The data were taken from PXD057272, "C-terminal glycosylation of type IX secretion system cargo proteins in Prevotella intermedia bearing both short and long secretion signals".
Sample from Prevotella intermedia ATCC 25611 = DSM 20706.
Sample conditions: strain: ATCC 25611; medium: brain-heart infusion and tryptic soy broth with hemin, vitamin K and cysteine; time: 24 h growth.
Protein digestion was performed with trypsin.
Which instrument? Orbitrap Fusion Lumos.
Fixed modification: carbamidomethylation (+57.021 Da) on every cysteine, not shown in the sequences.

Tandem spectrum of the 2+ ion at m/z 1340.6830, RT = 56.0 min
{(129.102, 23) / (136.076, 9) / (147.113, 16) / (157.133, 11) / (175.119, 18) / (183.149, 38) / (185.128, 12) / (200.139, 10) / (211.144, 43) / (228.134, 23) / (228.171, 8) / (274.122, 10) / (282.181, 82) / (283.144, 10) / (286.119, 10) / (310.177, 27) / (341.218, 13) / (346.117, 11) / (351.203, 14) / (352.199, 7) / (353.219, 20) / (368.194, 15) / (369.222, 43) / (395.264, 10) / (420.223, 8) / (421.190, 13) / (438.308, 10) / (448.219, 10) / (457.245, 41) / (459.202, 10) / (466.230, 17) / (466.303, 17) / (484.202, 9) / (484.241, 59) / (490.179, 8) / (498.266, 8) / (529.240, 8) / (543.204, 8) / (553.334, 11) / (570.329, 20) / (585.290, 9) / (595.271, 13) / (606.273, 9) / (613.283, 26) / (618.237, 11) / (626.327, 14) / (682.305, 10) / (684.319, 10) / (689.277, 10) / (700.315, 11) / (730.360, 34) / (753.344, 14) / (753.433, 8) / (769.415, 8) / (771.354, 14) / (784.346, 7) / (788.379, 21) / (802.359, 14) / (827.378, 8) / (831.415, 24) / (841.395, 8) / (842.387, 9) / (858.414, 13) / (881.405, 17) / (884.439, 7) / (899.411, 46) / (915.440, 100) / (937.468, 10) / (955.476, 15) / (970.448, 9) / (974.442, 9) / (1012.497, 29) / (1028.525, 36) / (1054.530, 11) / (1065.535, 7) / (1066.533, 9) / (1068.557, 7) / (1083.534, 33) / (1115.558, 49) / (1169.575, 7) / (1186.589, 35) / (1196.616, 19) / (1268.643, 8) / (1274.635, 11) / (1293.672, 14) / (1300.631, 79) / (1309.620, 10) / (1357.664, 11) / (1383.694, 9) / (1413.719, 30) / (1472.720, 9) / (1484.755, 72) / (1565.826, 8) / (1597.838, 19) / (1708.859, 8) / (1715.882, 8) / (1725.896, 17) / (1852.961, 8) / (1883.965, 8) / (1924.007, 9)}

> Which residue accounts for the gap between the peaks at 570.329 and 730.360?
The step is 160.031; cysteine (C) with carbamidomethylation has residue mass 160.031 and matches it.

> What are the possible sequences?
1. ALPLASDESAQIAINASIGQCLFYK 99%

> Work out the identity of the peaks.
129.102 -> y(1)-H2O, 136.076 -> immonium Y, 147.113 -> y(1), 157.133 -> a(2), 183.149 -> int. LP-CO, 185.128 -> b(2), 200.139 -> int. IN-CO, 211.144 -> int. LP, 228.134 -> int. IN, 274.122 -> int. CL, 282.181 -> b(3), 310.177 -> y(2), 346.117 -> int. GQC, 395.264 -> b(4), 421.190 -> int. CLF, 438.308 -> a(5), 457.245 -> y(3), 459.202 -> int. IGQC, 466.303 -> b(5), 484.241 -> int. PLASD, 553.334 -> b(6), 570.329 -> y(4), 613.283 -> int. PLASDE, 730.360 -> y(5), 841.395 -> y(6)-NH3, 858.414 -> y(6), 884.439 -> b(9), 915.440 -> y(7), 937.468 -> b(10)-H2O, 955.476 -> b(10), 1028.525 -> y(8), 1083.534 -> b(11), 1115.558 -> y(9), 1169.575 -> y(10)-NH3, 1186.589 -> y(10), 1196.616 -> b(12), 1300.631 -> y(11), 1413.719 -> y(12), 1484.755 -> y(13), 1565.826 -> b(16), 1597.838 -> y(14), 1708.859 -> y(15)-NH3, 1725.896 -> y(15), 1883.965 -> y(17)

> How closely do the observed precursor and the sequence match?
The calculated value is m/z 1340.6862, and the resulting error is -2.4 ppm.

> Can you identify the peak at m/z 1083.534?
m/z 1083.534, ion b(11), the first 11 residues (ALPLASDESAQ), charge 1+.

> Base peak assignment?
What appears at m/z 915.440 is y(7), namely the last 7 residues (GQCLFYK), charge 1+.